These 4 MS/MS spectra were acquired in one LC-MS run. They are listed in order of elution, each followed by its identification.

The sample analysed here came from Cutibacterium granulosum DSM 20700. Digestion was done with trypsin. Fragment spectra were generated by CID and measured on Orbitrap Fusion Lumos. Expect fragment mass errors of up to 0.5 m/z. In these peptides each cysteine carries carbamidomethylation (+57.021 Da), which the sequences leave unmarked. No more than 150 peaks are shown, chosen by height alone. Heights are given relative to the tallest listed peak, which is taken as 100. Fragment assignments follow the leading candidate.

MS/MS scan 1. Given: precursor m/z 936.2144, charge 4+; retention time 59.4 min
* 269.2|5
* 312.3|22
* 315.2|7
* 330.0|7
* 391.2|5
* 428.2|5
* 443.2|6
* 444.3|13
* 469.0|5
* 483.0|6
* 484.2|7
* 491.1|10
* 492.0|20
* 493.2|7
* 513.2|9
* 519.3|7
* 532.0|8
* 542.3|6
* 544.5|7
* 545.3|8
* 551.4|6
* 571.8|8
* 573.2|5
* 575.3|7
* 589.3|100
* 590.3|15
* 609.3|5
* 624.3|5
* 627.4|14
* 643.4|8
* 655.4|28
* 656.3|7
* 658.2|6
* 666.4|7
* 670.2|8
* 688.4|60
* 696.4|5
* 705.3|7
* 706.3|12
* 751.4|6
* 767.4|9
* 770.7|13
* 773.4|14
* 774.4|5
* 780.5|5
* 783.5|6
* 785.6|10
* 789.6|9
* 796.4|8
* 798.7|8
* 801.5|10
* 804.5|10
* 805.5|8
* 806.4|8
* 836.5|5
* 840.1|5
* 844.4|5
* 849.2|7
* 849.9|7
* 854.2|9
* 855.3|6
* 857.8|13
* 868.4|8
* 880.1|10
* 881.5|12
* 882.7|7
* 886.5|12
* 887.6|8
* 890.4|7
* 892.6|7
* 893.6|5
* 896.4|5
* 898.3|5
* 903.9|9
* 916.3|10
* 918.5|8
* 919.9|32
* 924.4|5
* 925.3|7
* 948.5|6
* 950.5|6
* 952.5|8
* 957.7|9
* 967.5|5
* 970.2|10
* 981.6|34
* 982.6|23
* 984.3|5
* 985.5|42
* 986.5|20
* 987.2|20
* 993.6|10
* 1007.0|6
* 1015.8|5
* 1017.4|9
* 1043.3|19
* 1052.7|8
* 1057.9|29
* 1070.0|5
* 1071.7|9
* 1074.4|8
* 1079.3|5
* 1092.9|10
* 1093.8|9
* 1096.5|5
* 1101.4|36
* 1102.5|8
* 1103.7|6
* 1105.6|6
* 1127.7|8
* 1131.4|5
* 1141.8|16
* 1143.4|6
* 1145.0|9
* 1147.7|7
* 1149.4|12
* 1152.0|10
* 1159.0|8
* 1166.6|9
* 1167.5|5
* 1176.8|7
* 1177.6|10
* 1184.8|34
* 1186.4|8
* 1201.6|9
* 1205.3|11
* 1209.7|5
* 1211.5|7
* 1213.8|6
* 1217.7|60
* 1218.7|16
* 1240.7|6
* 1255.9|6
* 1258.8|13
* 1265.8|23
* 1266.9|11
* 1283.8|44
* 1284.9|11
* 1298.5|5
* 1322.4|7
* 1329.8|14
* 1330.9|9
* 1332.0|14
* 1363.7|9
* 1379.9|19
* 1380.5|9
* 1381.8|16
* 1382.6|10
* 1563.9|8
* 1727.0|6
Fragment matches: 315.2 (y3), 443.2 (b4), 513.2 (y5), 880.1 (y15 2+), 886.5 (b8), 887.6 (b8 isotope), 919.9 (y24 3+), 967.5 (b9-H2O), 981.6 (y9), 982.6 (y9 isotope), 985.5 (b9), 986.5 (b9 isotope), 987.2 (y17 2+), 1096.5 (y10), 1101.4 (y19 2+), 1152.0 (b20 2+)
Peptide candidates: {"LSEIEGTRVPCGELDITLYRDDLDPNEQPTPAK": "99%"}
Matched intensity: 16%
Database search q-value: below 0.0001
Protein: Bifunctional protein PyrR (pyrR, U1F354)
Location: 57-89
Protein's organism: Cutibacterium granulosum

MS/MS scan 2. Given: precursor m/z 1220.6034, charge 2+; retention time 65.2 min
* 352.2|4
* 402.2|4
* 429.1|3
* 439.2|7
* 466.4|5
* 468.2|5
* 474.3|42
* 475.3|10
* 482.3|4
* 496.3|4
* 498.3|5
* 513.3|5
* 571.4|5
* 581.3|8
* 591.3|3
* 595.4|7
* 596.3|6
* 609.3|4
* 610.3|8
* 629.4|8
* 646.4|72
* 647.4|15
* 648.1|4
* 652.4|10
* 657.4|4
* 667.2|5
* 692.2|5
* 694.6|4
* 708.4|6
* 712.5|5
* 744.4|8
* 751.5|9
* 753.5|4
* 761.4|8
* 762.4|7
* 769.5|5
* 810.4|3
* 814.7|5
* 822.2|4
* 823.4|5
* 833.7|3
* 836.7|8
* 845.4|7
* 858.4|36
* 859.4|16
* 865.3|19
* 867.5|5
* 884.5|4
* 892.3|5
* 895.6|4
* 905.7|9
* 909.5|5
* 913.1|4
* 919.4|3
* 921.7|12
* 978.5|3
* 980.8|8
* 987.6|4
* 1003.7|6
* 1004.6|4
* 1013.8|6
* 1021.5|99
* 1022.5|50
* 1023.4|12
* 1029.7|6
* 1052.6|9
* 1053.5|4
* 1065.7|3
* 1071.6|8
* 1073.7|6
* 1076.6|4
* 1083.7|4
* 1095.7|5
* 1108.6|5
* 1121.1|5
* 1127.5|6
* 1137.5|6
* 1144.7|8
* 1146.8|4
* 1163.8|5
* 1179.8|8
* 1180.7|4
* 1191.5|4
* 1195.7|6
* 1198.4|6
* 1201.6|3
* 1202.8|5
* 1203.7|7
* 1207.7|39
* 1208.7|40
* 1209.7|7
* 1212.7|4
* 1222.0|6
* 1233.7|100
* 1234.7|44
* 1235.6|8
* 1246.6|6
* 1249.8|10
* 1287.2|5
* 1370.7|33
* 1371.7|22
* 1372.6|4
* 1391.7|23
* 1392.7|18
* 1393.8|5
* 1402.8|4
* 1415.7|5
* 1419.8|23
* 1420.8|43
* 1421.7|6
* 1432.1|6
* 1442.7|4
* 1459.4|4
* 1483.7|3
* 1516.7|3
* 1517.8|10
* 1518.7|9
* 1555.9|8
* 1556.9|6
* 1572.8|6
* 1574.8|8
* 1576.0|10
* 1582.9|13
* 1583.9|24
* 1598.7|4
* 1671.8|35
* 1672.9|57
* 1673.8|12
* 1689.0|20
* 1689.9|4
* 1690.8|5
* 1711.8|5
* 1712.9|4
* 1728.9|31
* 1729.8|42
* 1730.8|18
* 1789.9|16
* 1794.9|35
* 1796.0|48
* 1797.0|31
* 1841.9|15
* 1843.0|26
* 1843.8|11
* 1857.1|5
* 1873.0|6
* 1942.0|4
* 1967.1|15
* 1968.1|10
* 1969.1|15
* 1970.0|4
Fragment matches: 474.3 (y4), 475.3 (y4 isotope), 482.3 (b4-H2O), 581.3 (b5-H2O), 629.4 (y6-NH3), 646.4 (y6), 647.4 (y6 isotope), 694.6 (b6-H2O), 712.5 (b6), 744.4 (y7-NH3), 751.5 (b7-H2O), 761.4 (y7), 769.5 (b7), 836.7 (y15 2+), 858.4 (y8), 859.4 (y8 isotope), 865.3 (y16 2+), 895.6 (a9), 905.7 (b9-H2O), 921.7 (y17 2+), 1021.5 (y9), 1022.5 (y9 isotope), 1052.6 (b10-H2O), 1053.5 (b10-H2O isotope), 1207.7 (b11), 1233.7 (y11), 1234.7 (y11 isotope), 1370.7 (y12), 1371.7 (y12 isotope), 1419.8 (b13), 1517.8 (y13), 1518.7 (y13 isotope), 1574.8 (y14), 1582.9 (b14), 1671.8 (y15), 1711.8 (y16-NH3), 1712.9 (y16-NH3 isotope), 1728.9 (y16), 1794.9 (b16), 1796.0 (b16 isotope), 1841.9 (y17), 1967.1 (b18), 1968.1 (b18 isotope)
Peptide candidates: {"IWVTVLGPGFHPDYPDGDVEAR": "99%"}
Matched intensity: 52%
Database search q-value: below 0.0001
Protein: Alanine--tRNA ligase (alaS, U1F2J0)
Location: 124-145
Protein's organism: Cutibacterium granulosum

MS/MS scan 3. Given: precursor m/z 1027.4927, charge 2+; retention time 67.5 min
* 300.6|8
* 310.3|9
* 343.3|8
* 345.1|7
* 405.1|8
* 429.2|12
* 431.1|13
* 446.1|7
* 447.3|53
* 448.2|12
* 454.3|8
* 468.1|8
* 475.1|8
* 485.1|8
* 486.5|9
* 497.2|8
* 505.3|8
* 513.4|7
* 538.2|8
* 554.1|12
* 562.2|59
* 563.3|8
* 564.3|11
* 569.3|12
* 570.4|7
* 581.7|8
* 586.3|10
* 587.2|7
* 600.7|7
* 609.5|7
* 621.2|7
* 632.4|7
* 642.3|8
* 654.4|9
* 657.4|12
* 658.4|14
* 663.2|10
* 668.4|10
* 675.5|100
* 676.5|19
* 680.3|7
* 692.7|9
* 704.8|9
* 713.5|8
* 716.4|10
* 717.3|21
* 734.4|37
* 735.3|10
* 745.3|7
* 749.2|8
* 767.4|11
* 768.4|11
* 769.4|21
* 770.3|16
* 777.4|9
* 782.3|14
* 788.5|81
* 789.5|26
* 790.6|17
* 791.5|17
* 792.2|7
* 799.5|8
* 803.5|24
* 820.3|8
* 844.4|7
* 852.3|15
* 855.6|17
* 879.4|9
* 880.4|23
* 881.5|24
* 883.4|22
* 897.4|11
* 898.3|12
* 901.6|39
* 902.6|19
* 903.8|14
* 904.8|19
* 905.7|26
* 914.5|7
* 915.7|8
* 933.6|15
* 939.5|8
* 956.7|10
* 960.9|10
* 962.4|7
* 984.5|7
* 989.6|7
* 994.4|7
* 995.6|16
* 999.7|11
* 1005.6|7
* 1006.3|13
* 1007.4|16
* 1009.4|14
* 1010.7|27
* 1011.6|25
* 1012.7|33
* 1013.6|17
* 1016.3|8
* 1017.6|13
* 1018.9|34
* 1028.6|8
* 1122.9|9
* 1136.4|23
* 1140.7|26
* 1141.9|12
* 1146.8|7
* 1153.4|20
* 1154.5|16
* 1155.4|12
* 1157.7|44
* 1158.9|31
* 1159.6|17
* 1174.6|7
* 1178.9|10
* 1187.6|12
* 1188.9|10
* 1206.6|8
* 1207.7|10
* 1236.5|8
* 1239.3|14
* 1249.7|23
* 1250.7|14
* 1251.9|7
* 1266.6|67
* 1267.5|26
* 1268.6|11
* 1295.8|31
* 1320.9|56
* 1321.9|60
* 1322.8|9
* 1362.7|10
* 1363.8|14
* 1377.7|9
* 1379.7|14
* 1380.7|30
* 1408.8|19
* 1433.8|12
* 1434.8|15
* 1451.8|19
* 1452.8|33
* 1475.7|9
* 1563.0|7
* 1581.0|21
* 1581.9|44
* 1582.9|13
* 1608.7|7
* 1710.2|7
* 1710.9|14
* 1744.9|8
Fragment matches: 310.3 (y2), 345.1 (b3), 447.3 (y3), 448.2 (y3 isotope), 562.2 (y4), 563.3 (y4 isotope), 586.3 (b5-NH3), 657.4 (y5-H2O), 658.4 (y5-NH3), 675.5 (y5), 676.5 (y5 isotope), 716.4 (b6-H2O), 717.3 (b6-NH3), 734.4 (b6), 735.3 (b6 isotope), 788.5 (y6), 789.5 (y6 isotope), 855.6 (y13 2+), 879.4 (b7-H2O), 880.4 (b7-NH3), 897.4 (b7), 901.6 (y7), 902.6 (y7 isotope), 1007.4 (b8-H2O), 1018.9 (prec-H2O 2+), 1140.7 (y9-NH3), 1141.9 (y9-NH3 isotope), 1157.7 (y9), 1158.9 (y9 isotope), 1266.6 (b10), 1267.5 (b10 isotope), 1320.9 (y10), 1379.7 (b11), 1433.8 (y11-H2O), 1434.8 (y11-NH3), 1451.8 (y11), 1475.7 (b12-NH3), 1563.0 (y12-H2O), 1581.0 (y12), 1744.9 (b14)
Peptide candidates: {"MNVEEMYQQIILDHYK": "99%"}
Matched intensity: 42%
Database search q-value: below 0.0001
Protein: NifU-like protein (H641_00277, U1GP35)
Location: 1-16
Protein's organism: Cutibacterium granulosum

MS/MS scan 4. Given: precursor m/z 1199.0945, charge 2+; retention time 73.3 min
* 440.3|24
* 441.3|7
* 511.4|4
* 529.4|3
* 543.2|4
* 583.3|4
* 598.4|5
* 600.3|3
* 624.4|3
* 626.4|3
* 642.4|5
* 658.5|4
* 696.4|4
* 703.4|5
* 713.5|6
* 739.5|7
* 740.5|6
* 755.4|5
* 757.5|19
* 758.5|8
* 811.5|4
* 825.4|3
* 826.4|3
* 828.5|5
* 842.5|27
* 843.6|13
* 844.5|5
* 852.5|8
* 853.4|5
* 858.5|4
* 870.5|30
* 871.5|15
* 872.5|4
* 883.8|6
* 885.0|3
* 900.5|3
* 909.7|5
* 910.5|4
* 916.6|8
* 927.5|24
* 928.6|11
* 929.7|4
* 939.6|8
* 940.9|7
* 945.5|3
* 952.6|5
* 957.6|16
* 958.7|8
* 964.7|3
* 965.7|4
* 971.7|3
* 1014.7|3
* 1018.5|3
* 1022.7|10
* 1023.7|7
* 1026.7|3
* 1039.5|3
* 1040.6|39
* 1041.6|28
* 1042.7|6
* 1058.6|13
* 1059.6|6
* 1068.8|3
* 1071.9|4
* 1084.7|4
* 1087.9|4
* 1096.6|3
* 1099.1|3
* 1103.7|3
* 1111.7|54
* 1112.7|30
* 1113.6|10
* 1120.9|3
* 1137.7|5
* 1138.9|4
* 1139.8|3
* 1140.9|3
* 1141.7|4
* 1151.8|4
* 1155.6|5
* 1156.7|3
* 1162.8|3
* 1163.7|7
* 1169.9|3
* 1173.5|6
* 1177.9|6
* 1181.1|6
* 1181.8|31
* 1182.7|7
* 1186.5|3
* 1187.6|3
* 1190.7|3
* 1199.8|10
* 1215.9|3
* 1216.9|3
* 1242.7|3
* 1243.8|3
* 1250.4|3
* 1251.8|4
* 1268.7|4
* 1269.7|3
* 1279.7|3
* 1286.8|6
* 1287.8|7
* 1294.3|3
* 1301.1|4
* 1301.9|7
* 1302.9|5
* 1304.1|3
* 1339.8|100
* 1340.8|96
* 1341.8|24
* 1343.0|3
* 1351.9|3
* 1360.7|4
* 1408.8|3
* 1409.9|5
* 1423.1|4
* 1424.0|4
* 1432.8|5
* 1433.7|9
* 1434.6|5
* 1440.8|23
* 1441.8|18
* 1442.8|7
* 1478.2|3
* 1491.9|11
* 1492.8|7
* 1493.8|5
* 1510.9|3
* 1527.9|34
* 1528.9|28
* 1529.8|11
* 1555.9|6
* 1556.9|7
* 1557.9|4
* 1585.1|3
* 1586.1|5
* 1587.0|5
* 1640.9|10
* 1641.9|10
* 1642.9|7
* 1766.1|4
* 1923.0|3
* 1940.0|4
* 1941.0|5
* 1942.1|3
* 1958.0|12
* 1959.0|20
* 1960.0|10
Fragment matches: 440.3 (y4), 441.3 (y4 isotope), 511.4 (y5), 598.4 (y6), 658.5 (b7), 739.5 (b8-H2O), 757.5 (b8), 758.5 (b8 isotope), 842.5 (y8), 843.6 (y8 isotope), 852.5 (b9-H2O), 853.4 (b9-H2O isotope), 870.5 (b9), 871.5 (b9 isotope), 957.6 (y9 or b10), 1014.7 (y10), 1040.6 (b11-H2O), 1041.6 (b11-H2O isotope), 1058.6 (b11), 1059.6 (b11 isotope), 1111.7 (y11), 1112.7 (y11 isotope), 1137.7 (b12-H2O), 1155.6 (b12), 1156.7 (b12 isotope), 1242.7 (y12), 1268.7 (b13-H2O), 1269.7 (b13-H2O isotope), 1286.8 (b13), 1339.8 (y13), 1340.8 (y13 isotope), 1440.8 (y14 or b15), 1527.9 (y15), 1528.9 (y15 isotope), 1555.9 (b16), 1556.9 (b16 isotope), 1640.9 (y16), 1641.9 (y16 isotope), 1940.0 (b20-H2O), 1941.0 (b20-H2O isotope), 1958.0 (b20)
Peptide candidates: {"DTAAALDVISTPMPGDPFSAPPAR": "99%"}
Matched intensity: 55%
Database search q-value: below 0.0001